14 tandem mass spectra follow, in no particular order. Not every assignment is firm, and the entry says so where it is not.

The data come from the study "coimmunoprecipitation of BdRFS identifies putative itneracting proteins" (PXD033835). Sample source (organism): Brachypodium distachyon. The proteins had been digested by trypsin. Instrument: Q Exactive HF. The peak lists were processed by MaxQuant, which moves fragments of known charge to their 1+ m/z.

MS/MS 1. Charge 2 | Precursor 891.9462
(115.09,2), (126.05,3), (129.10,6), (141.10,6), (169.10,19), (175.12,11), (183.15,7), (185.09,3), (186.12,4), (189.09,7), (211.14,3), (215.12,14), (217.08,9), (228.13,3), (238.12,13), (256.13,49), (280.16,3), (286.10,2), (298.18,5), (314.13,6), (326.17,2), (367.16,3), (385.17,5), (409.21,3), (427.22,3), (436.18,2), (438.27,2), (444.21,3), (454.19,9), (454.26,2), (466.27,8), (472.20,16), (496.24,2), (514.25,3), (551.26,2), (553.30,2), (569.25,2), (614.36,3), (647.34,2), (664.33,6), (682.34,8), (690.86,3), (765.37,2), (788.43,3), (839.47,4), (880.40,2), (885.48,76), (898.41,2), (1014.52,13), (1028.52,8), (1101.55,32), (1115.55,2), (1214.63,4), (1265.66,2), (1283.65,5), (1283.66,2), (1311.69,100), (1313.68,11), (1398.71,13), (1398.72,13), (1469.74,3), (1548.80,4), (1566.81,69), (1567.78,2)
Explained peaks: 175.12 y1 +R | 614.36 y5 | 788.43 y7 +SS | 885.48 y8 +P | 1014.52 y9 +E | 1101.55 y10 +S | 1214.63 y11 +I | 1311.69 y12 +P | 1398.72 y13 +S | 1469.74 y14 +A | 1566.81 y15 +P | 217.08 b2 +SE | 314.13 b3 +P | 385.17 b4 +A | 472.20 b5 +S | 569.25 b6 +P | 682.34 b7 +I | 898.41 b9 +SE | 647.34 y12-H2O++ | 690.86 y13-H2O++ | 1548.80 y15-H2O | 367.16 b4-H2O | 454.19 b5-H2O | 664.33 b7-H2O | 880.40 b9-H2O | 189.09 a2 | 444.21 a5 | 141.10 internal-PA-CO | 169.10 internal-PA | 183.15 internal-PI-CO | 185.09 internal-SP | 211.14 internal-PI | 238.12 internal-PAS-H2O | 256.13 internal-PAS | 280.16 internal-SPI-H2O | 298.18 internal-SPI | 427.22 internal-PISE | 466.27 internal-PASPI | 553.30 internal-PASPIS
Best hit: SEPASPISEPSSPSK[+27.9949]VR
ID confidence: 0.60
Close rivals: SEPASPISEPSSPS[+27.9949]KVR [0.25]
Source protein: Uncharacterized protein (LOC100827723, I1IQE0) | Position in protein: 84-100 | Protein's organism: Brachypodium distachyon | Precursor neutral mass: 1781.878 Da

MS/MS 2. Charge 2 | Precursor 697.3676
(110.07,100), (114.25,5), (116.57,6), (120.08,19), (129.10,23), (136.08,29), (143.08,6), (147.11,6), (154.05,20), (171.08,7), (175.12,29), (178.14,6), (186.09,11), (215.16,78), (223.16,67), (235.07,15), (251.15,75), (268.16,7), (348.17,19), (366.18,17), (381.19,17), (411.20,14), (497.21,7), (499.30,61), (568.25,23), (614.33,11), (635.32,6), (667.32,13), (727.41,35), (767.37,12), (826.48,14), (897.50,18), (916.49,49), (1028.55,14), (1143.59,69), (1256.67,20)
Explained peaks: 175.12 y1 +R | 499.30 y5 | 614.33 y6 +D | 727.41 y7 +L | 826.48 y8 +V | 897.50 y9 +A | 1028.55 y10 +M | 1143.59 y11 +D | 1256.67 y12 +L | 251.15 b2 +HL | 366.18 b3 +D | 568.25 b5 +MA | 667.32 b6 +V | 348.17 b3-H2O | 223.16 a2 | 268.16 internal-S[-18.0106]VV | 110.07 immonium H
Best hit: HLDMAVLDGS[-18.0106]VVR
ID confidence: 0.85
Calculated mass: 1392.7184 Da | Precursor mass error: +1.6 ppm | Source protein: Uncharacterized protein (LOC100827723, I1IQE0) | Position in protein: 181-193 | Protein's organism: Brachypodium distachyon | Precursor neutral mass: 1392.721 Da

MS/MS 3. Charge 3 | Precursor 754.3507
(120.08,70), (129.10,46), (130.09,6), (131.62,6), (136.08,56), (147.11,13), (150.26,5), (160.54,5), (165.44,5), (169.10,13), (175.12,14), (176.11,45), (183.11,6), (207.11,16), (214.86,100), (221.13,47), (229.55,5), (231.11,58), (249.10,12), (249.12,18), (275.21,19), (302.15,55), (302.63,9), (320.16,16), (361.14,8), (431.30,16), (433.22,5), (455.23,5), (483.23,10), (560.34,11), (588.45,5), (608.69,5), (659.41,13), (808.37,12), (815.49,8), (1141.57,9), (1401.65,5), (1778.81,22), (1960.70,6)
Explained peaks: 147.11 y1 +K | 275.21 y2 +K | 431.30 y4 +GV | 560.34 y5 +E | 659.41 y6 +V | 815.49 y8 +GV | 1141.57 y12 | 808.37 y18++ | 1778.81 y19 +Y | 249.12 b2 +FT | 320.16 b3 +A | 483.23 b4 +Y | 129.10 y1-H2O | 130.09 y1-NH3 | 231.11 b2-H2O | 302.15 b3-H2O | 221.13 a2 | 455.23 a4 | 120.08 immonium F | 136.08 immonium Y
Best hit: FTAYYGGTGSDGGD[-18.0106]DGVVEGVKK
ID confidence: 0.30
Close rivals: FTAYYGGTGSDGGDD[-18.0106]GVVEGVKK [0.30]; FTAYYGGTGSD[-18.0106]GGDDGVVEGVKK [0.10]; FTAYYGGTGS[-18.0106]DGGDDGVVEGVKK [0.10]
Precursor neutral mass: 2260.030 Da

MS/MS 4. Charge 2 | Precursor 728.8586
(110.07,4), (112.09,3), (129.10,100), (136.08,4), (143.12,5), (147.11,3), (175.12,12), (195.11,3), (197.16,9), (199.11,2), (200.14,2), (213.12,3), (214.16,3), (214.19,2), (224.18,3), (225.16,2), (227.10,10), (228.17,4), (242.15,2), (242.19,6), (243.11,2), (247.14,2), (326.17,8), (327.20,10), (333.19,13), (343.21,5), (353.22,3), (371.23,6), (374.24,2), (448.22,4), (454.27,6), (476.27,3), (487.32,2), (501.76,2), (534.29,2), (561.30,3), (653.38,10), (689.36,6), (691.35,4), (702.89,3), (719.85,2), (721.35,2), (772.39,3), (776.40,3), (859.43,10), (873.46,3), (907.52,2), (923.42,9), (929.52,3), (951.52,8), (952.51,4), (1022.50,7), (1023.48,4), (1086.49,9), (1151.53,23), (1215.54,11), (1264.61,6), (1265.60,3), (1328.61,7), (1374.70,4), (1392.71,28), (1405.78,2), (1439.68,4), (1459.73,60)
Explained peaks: 175.12 y1 +R | 333.19 y3 +AS | 448.22 y4 +N[+0.9840] | 561.30 y5 +L | 689.36 y6 +Q | 923.42 y8 +SM[+15.9949] | 1086.49 y9 +Y | 1215.54 y10 +E | 1328.61 y11 +I | 242.19 b2 +KI | 371.23 b3 +E | 534.29 b4 +Y | 859.43 y8-CH4SO | 1151.53 y10-CH4SO | 1264.61 y11-CH4SO | 224.18 b2-H2O | 225.16 b2-NH3 | 353.22 b3-H2O | 214.19 a2 | 719.85 parent-H2O++ | 112.09 immonium R-NH3 | 136.08 immonium Y
Best hit: KIEYSM[+15.9949]QLN[+0.9840]ASR
ID confidence: 0.99
Calculated mass: 1455.7028 Da | Precursor mass error: -0.1 ppm | Precursor neutral mass: 1455.703 Da

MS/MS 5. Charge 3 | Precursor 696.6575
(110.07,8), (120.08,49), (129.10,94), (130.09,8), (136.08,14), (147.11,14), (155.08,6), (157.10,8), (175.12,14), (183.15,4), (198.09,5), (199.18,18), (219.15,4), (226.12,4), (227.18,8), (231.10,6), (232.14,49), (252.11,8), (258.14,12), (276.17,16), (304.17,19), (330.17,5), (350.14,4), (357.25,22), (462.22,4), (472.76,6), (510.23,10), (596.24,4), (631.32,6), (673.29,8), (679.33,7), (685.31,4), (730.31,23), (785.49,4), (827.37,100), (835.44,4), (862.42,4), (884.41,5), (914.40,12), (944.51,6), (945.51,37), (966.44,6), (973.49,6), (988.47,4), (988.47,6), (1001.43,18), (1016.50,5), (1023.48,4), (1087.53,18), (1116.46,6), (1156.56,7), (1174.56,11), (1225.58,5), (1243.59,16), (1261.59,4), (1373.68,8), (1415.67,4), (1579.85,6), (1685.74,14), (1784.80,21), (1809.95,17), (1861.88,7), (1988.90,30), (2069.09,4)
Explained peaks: 175.12 y1 +R | 232.14 y2 +G | 510.23 y4 +YD | 673.29 y5 +Y | 730.31 y6 +G | 827.37 y7 +P | 914.40 y8 +S | 1001.43 y9 +S | 1116.46 y10 +N[+0.9840] | 1685.74 y14 | 1784.80 y15 +V | 966.44 y16++ +F | 1988.90 y17 +G | 157.10 b2 +VG | 304.17 b3 +F | 835.44 b7 | 1087.53 b9 +HN[+0.9840] | 1174.56 b10 +S | 1261.59 b11 +S | 1415.67 b13 +PG | 1156.56 b10-H2O | 1243.59 b11-H2O | 129.10 a2 | 276.17 a3 | 155.08 internal-PG | 596.24 internal-PGYYD | 110.07 immonium H | 120.08 immonium F | 136.08 immonium Y
Best hit: VGFVFREHN[+0.9840]SSPGYYDGR
ID confidence: 0.98
Calculated mass: 2086.9497 Da | Precursor mass error: +0.5 ppm | Precursor neutral mass: 2086.951 Da

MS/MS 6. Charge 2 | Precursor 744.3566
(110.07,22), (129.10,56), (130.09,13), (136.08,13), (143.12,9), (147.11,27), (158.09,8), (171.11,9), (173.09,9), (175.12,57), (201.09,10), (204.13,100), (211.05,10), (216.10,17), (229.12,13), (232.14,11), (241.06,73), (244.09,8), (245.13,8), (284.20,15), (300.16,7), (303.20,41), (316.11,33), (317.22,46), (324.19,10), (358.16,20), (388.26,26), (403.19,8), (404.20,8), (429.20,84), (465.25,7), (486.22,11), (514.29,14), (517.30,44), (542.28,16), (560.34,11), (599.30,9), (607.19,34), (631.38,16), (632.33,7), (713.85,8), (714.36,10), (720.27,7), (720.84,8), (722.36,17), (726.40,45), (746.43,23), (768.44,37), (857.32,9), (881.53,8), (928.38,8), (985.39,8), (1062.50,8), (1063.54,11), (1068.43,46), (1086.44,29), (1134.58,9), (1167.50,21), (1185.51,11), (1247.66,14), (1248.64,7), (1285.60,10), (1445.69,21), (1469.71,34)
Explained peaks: -
Best hit: unassigned
Precursor neutral mass: 1486.699 Da

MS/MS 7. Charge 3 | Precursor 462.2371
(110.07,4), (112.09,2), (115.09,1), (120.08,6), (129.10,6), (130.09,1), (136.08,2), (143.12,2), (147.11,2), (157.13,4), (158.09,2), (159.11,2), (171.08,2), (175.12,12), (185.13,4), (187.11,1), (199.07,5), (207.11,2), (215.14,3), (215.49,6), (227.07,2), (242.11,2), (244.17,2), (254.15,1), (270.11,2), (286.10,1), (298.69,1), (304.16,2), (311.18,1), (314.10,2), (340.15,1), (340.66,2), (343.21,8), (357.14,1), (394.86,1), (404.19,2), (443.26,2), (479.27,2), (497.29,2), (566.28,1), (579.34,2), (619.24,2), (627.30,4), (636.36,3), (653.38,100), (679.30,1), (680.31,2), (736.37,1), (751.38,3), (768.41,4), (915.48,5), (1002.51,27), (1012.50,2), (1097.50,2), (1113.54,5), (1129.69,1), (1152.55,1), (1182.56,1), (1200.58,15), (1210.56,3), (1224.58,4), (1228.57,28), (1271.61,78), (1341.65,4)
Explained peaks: 175.12 y1 +R | 343.21 y3 +PA | 298.69 y5++ +PR | 653.38 y6 +G | 768.41 y7 +D | 915.48 y8 +F | 1002.51 y9 +S | 566.28 y10++ +E | 1200.58 y11 +S[-18.0106] | 1271.61 y12 +A | 185.13 b2 +IA | 254.15 b3 +S[-18.0106] | 158.09 y1-NH3 | 579.34 y5-NH3 | 636.36 y6-NH3 | 751.38 y7-NH3 | 1113.54 y10-H2O | 1182.56 y11-H2O | 627.30 y12-H2O++ | 157.13 a2 | 171.08 internal-S[-18.0106]E-CO | 199.07 internal-S[-18.0106]E | 270.11 internal-AS[-18.0106]E | 286.10 internal-S[-18.0106]ES | 311.18 internal-GPR | 357.14 internal-AS[-18.0106]ES | 112.09 immonium R-NH3 | 120.08 immonium F
Best hit: IAS[-18.0106]ESFDGPRPAR
ID confidence: 0.80
Close rivals: IASE[-18.0106]SFDGPRPAR [0.10]
Source protein: Uncharacterized protein (LOC100827723, I1IQE0) | Position in protein: 71-83 | Protein's organism: Brachypodium distachyon | Precursor neutral mass: 1383.689 Da

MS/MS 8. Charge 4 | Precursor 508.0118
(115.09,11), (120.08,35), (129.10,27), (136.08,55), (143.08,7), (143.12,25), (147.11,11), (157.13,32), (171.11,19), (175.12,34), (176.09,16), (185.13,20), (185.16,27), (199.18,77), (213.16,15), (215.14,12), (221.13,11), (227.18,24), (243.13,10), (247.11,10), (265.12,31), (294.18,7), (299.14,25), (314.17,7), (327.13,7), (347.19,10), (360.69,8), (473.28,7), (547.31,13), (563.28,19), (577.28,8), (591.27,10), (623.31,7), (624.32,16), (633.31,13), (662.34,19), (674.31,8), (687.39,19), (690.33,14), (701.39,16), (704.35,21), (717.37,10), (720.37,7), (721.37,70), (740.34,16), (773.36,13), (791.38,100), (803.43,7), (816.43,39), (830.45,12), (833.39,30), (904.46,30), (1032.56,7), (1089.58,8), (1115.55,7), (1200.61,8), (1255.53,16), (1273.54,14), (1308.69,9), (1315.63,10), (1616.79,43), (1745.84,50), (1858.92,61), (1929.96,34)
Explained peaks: 175.12 y1 +R | 687.39 y6 | 816.43 y7 +E | 1616.79 y14 | 1745.84 y15 +E | 1858.92 y16 +L | 1929.96 y17 +A | 171.11 b2 +VA | 143.12 a2 | 314.17 internal-ALE
Best hit: VALEAC[+57.0215]VQARN[+0.9840]EGRDLAR
ID confidence: 0.35
Close rivals: VALEAC[+57.0215]VQ[+0.9840]ARNEGRDLAR [0.15]
Precursor neutral mass: 2028.018 Da

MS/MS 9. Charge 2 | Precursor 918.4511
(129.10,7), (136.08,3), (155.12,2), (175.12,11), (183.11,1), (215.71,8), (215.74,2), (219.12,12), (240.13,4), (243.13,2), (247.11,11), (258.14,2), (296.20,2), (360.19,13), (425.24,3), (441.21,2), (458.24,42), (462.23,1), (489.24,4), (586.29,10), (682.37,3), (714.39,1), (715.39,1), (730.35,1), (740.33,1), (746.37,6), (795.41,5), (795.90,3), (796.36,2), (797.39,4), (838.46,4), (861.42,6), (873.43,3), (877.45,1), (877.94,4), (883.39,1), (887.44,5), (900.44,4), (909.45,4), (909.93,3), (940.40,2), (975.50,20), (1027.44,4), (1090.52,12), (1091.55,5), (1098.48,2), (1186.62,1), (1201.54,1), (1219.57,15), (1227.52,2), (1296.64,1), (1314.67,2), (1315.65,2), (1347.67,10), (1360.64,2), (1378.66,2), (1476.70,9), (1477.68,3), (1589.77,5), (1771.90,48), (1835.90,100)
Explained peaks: 175.12 y1 +R | 458.24 y4 +PGE | 586.29 y5 +Q | 714.39 y6 +K | 975.50 y8 +NF | 1090.52 y9 +N[+0.9840] | 1219.57 y10 +E | 1347.67 y11 +K | 1476.70 y12 +E | 1589.77 y13 +I | 795.41 y13++ | 247.11 b2 +M[+15.9949]V | 360.19 b3 +I | 489.24 b4 +E | 746.37 b6 +KE | 1378.66 b11 | 441.21 y4-NH3 | 1201.54 y10-H2O | 730.35 y12-NH3++ | 183.11 b2-CH4SO | 296.20 b3-CH4SO | 425.24 b4-CH4SO | 682.37 b6-CH4SO | 1186.62 b10-CH4SO | 1314.67 b11-CH4SO | 1360.64 b11-H2O | 219.12 a2 | 909.45 parent-H2O++ | 909.93 parent-NH3++ | 1835.90 parent | 240.13 internal-EK-H2O | 243.13 internal-IE | 258.14 internal-EK
Best hit: M[+15.9949]VIEKEN[+0.9840]NFKQPGER
ID confidence: 0.99
Calculated mass: 1834.8883 Da | Precursor mass error: -0.4 ppm | Source protein: Catalase (LOC100826491, I1HA44) | Position in protein: 420-434 | Protein's organism: Brachypodium distachyon | Precursor neutral mass: 1834.888 Da

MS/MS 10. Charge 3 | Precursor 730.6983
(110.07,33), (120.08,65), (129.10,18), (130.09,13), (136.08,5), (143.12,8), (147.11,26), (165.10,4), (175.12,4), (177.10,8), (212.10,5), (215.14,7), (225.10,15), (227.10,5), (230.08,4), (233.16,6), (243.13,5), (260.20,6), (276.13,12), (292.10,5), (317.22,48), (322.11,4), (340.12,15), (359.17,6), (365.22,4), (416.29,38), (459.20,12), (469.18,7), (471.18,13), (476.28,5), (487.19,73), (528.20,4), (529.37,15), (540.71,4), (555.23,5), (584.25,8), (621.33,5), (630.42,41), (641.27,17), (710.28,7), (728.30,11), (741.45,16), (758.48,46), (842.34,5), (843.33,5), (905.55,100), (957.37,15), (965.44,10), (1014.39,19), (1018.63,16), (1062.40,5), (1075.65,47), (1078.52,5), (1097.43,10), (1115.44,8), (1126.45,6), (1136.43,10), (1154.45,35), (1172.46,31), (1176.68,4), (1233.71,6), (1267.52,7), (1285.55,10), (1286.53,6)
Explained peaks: 147.11 y1 +K | 260.20 y2 +L | 317.22 y3 +G | 416.29 y4 +V | 529.37 y5 +I | 630.42 y6 +T | 758.48 y7 +Q | 905.55 y8 +F | 1018.63 y9 +L | 1075.65 y10 +G | 1233.71 y12 +GT | 225.10 b2 +HS | 340.12 b3 +D | 487.19 b4 +F | 584.25 b5 +P | 641.27 b6 +G | 728.30 b7 +S | 842.34 b8 +N | 957.37 b9 +N[+0.9840] | 1014.39 b10 +G | 1115.44 b11 +T | 1172.46 b12 +G | 1285.55 b13 +L | 129.10 y1-H2O | 130.09 y1-NH3 | 741.45 y7-NH3 | 322.11 b3-H2O | 469.18 b4-H2O | 710.28 b7-H2O | 1097.43 b11-H2O | 1154.45 b12-H2O | 459.20 a4 | 215.14 internal-TI | 230.08 internal-NN[+0.9840] | 276.13 internal-FQ | 471.18 internal-PGSNN[+0.9840] | 528.20 internal-PGSNN[+0.9840]G | 110.07 immonium H | 120.08 immonium F
Best hit: HSDFPGSNN[+0.9840]GTGLFQTIVGLK
ID confidence: 0.75
Close rivals: HSDFPGSN[+0.9840]NGTGLFQTIVGLK [0.20]
Source protein: Phosphoribulokinase (LOC100837995, I1ICV8) | Position in protein: 362-382 | Protein's organism: Brachypodium distachyon | Precursor neutral mass: 2189.073 Da

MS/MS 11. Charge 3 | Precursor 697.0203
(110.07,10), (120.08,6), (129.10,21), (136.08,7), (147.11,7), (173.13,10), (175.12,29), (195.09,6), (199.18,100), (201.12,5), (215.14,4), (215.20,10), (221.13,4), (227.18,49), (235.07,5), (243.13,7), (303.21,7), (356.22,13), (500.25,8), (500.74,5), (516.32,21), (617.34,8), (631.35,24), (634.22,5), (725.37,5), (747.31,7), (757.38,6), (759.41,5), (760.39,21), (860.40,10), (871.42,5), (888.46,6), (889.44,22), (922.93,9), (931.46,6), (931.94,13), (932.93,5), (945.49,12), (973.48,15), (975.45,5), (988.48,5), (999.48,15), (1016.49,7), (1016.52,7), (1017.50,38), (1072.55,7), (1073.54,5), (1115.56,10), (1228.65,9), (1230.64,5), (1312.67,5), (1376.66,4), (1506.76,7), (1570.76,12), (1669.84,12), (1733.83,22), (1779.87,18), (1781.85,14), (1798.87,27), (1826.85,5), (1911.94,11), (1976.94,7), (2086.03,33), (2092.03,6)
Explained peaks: 175.12 y1 +R | 303.21 y2 +K | 516.32 y4 +NV | 631.35 y5 +D | 760.39 y6 +Q[+0.9840] | 889.44 y7 +E | 1017.50 y8 +Q | 757.38 y12++ | 1570.76 y13 +G | 1733.83 y14 +Y | 931.94 y15++ +E | 988.48 y16++ +L | 227.18 b2 +LL | 356.22 b3 +E | 860.40 b7 | 973.48 b8 +L | 1072.55 b9 +V | 871.42 y7-H2O | 999.48 y8-H2O | 500.25 y8-H2O++ | 500.74 y8-NH3++ | 725.37 y12-CH4SO++ | 1506.76 y13-CH4SO | 1669.84 y14-CH4SO | 1798.87 y15-CH4SO | 922.93 y15-H2O++ | 199.18 a2 | 945.49 a8 | 195.09 internal-GH | 215.14 internal-LE-CO | 243.13 internal-LE | 110.07 immonium H | 136.08 immonium Y
Best hit: LLEYGHM[+15.9949]LVQEQ[+0.9840]DNVKR
ID confidence: 0.90
Close rivals: LLEYGHM[+15.9949]LVQ[+0.9840]EQDNVKR [0.05]
Calculated mass: 2088.0310 Da | Precursor mass error: +3.9 ppm | Source protein: Ribulose bisphosphate carboxylase/oxygenase activase, chloroplastic (LOC100836073, I1IJ15) | Position in protein: 384-400 | Protein's organism: Brachypodium distachyon | Precursor neutral mass: 2088.039 Da

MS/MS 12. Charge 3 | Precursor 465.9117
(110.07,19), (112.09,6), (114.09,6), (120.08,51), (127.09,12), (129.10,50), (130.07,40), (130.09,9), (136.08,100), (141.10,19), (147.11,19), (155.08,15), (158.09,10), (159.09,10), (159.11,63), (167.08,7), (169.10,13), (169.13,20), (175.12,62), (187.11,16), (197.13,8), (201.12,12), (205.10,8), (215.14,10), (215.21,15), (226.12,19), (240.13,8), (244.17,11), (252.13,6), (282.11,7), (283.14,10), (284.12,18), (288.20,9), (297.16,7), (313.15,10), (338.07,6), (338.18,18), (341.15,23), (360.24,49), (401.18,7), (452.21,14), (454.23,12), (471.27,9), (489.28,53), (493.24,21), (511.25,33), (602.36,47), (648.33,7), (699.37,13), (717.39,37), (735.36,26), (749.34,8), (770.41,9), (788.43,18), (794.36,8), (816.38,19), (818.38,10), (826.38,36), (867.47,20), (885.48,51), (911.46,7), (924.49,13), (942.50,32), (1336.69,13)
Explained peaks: 175.12 y1 +R | 360.24 y3 +GK | 489.28 y4 +E | 602.36 y5 +L | 717.39 y6 +D | 788.43 y7 +A | 885.48 y8 +P | 942.50 y9 +G | 187.11 b2 +SV | 341.15 b4 +GD[-18.0106] | 454.23 b5 +L | 511.25 b6 +G | 794.36 b9 +PAD | 158.09 y1-NH3 | 471.27 y4-H2O | 699.37 y6-H2O | 770.41 y7-H2O | 867.47 y8-H2O | 924.49 y9-H2O | 169.10 b2-H2O | 226.12 b3-H2O | 493.24 b6-H2O | 159.11 a2 | 313.15 a4 | 127.09 internal-GP-CO | 155.08 internal-GP | 284.12 internal-PAD | 112.09 immonium R-NH3
Best hit: SVGD[-18.0106]LGPADLEGKR
ID confidence: 0.50
Close rivals: S[-18.0106]VGDLGPADLEGKR [0.35]
Source protein: Phosphoglycerate kinase (LOC100831948, I1HI25) | Position in protein: 79-92 | Protein's organism: Brachypodium distachyon | Precursor neutral mass: 1394.713 Da

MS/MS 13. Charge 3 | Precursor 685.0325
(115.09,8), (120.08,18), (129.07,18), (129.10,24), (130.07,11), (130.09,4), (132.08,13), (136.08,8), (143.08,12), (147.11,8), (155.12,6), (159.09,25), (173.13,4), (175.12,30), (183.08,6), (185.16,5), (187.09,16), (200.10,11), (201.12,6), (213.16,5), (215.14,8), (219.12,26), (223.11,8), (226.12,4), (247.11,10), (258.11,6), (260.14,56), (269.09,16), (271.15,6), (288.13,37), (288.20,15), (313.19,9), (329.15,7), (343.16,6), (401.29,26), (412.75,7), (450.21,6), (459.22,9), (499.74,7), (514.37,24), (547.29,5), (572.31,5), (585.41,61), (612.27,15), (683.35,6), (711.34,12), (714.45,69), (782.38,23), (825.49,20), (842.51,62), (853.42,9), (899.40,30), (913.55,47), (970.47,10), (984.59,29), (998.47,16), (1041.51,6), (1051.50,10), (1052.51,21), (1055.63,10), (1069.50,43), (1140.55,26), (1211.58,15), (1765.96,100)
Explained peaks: 175.12 y1 +R | 288.20 y2 +L | 401.29 y3 +L | 514.37 y4 +L | 585.41 y5 +A | 714.45 y6 +E | 842.51 y7 +Q | 913.55 y8 +A | 984.59 y9 +A | 1055.63 y10 +A | 1765.96 y17 | 288.13 b2 +TW | 899.40 b8 | 450.21 b8++ | 998.47 b9 +V | 499.74 b9++ | 1069.50 b10 +A | 1140.55 b11 +A | 1211.58 b12 +A | 825.49 y7-NH3 | 412.75 y7-H2O++ | 1051.50 b10-H2O | 260.14 a2 | 970.47 a9 | 1041.51 a10 | 115.09 internal-AA-CO | 143.08 internal-AA | 200.10 internal-AQ | 258.11 internal-QE | 271.15 internal-GGR | 313.19 internal-VAAA | 329.15 internal-AQE | 159.09 immonium W
Best hit: TWGGRPEN[+0.9840]VAAAQEALLLR
ID confidence: 0.90
Calculated mass: 2052.0752 Da | Precursor mass error: +0.2 ppm | Source protein: Fructose-bisphosphate aldolase (LOC100836194, I1IN47) | Position in protein: 338-356 | Protein's organism: Brachypodium distachyon | Precursor neutral mass: 2052.076 Da

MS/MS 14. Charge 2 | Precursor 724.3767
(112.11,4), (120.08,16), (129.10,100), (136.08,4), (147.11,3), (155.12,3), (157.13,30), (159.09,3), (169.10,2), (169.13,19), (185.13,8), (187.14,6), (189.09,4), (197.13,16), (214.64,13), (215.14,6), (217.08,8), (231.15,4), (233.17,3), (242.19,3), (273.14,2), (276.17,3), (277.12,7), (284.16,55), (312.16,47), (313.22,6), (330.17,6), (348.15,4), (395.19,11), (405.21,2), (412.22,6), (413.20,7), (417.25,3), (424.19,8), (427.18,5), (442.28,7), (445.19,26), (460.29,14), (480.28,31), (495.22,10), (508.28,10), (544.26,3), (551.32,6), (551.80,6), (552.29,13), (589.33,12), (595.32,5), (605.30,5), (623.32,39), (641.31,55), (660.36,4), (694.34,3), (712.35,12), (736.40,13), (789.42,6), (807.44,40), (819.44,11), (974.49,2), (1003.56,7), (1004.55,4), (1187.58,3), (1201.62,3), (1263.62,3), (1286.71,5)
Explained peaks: 330.17 y3 +TID[-18.0106] | 445.19 y4 +D | 544.26 y5 +V | 641.31 y6 +P | 712.35 y7 +A | 1263.62 y11 | 185.13 b2 +AI | 313.22 b3 +K | 460.29 b4 +F | 589.33 b5 +E | 736.40 b6 +F | 807.44 b7 +A | 1003.56 b9 +PV | 312.16 y3-H2O | 427.18 y4-H2O | 694.34 y7-H2O | 623.32 y11-H2O++ | 442.28 b4-H2O | 789.42 b7-H2O | 1201.62 b11-H2O | 157.13 a2 | 169.10 internal-AP | 169.13 internal-PV-CO | 187.14 internal-TI-CO | 189.09 internal-DT-CO | 197.13 internal-PV | 215.14 internal-TI | 217.08 internal-DT | 242.19 internal-IK | 276.17 internal-KF | 277.12 internal-FE | 348.15 internal-EFA | 405.21 internal-KFE | 413.20 internal-PVDT | 424.19 internal-FEF | 495.22 internal-FEFA | 120.08 immonium F
Best hit: AIKFEFAPVDTID[-18.0106]
ID confidence: 0.50
Close rivals: AIKFEFAPVDT[-18.0106]ID [0.30]; AIKFEFAPVD[-18.0106]TID [0.05]
Precursor neutral mass: 1446.739 Da